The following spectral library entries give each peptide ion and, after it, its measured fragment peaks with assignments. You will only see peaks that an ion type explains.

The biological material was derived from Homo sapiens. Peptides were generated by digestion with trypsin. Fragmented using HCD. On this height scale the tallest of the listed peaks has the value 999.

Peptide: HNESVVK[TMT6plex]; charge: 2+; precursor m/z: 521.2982
110.071 [999](imm(H)) 230.171 [622](intact tag) 235.083 [84](b2-NH3) 252.109 [150](b2)
363.142 [66](b3-H2O) 376.276 [404](y1) 475.345 [113](y2) 574.414 [63](y3)
661.447 [101](y4) 790.488 [73](y5) 904.530 [85](y6)
Confidence: secure, 99%